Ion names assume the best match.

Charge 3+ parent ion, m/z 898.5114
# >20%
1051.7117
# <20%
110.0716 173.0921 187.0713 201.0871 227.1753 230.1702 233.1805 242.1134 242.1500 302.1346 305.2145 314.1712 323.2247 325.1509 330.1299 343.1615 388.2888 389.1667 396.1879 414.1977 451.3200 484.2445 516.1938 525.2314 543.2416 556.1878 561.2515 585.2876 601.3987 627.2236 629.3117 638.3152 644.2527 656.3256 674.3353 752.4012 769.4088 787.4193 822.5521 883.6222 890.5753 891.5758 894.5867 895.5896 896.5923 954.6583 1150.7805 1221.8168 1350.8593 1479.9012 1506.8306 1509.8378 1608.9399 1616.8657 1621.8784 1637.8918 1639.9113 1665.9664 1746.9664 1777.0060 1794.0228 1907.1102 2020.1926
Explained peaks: 173.09 -> b2 | 187.07 -> int. GE | 201.09 -> int. AE | 227.18 -> int. LL | 242.11 -> b3-H2O | 242.15 -> int. IQ | 302.13 -> int. TAE | 305.21 -> cleaved tag | 314.17 -> int. AEL | 330.13 -> int. EEA | 343.16 -> b4-H2O | 389.17 -> int. STAE | 414.20 -> b5-H2O | 451.32 -> y1 | 543.24 -> b6-H2O | 561.25 -> b6 | 601.40 -> int. PAK(tmtpro) | 656.33 -> b7-H2O | 674.34 -> b7 | 769.41 -> b8-H2O | 787.42 -> b8 | 883.62 -> y2 | 954.66 -> y3 | 1051.71 -> y4 | 1150.78 -> y5 | 1221.82 -> y6 | 1350.86 -> y7 | 1479.90 -> y8 | 1608.94 -> y9 | 1665.97 -> y10 | 1777.01 -> y11-NH3 | 1794.02 -> y11 | 1907.11 -> y12 | 2020.19 -> y13
First choice: ATSTAELLIQGEEEAVPAK(tmtpro)K(tmtpro)
Confidence: 0.99
PTMs: a TMTpro tag on K19 and a TMTpro tag on K20; Explained intensity: 78%; Species: Python bivittatus; Measured neutral mass: 2692.512 Da; Order not shown by the fragments: A1-T2, S3-E6

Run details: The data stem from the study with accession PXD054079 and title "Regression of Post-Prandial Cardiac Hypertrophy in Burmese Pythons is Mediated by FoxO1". The sample derives from Python bivittatus. Conditions of this sample: material: heart ventricle tissue; mixed: pooled feeding timepoints (TMT multiplex). Protease used: trypsin. Spectra were acquired on Q Exactive HF-X. The peak lists were processed by MaxQuant, which moves fragments of known charge to their 1+ m/z.